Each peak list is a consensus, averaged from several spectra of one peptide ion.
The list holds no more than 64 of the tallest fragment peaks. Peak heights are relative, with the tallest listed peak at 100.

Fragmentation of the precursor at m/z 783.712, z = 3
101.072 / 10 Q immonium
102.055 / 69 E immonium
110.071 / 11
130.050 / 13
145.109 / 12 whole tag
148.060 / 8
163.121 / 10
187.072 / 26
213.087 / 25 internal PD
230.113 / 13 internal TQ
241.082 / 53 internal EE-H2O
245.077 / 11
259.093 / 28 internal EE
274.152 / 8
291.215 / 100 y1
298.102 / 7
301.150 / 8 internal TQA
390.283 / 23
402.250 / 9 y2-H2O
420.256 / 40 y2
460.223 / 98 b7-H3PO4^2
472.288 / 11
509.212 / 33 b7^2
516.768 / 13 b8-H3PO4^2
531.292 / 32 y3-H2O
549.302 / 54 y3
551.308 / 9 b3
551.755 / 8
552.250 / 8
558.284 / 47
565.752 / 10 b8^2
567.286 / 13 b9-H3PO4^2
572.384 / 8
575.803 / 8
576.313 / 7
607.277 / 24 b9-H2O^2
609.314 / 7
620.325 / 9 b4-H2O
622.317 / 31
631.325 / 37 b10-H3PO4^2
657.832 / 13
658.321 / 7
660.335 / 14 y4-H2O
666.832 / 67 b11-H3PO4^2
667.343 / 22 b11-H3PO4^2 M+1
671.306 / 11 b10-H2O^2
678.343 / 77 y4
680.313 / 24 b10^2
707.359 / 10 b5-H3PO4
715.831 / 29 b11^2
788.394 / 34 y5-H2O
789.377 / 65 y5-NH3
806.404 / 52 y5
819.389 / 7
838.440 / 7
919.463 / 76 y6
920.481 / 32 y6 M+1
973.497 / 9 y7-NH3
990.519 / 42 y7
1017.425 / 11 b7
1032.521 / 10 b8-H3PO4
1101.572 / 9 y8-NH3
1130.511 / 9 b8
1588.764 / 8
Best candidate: (+144.10)-RSYSS(+79.97)PDITQALQEEEK(+144.10) (80%); alternatively (+144.10)-RSYS(+79.97)SPDITQALQEEEK(+144.10) (15%)
Localization is not certain.
Protein match: Ubiquitin carboxyl-terminal hydrolase 8 (Usp8, Q80U87); Position in protein: 677-693

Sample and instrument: The sample under study is from Mus musculus. Dissociation method: HCD.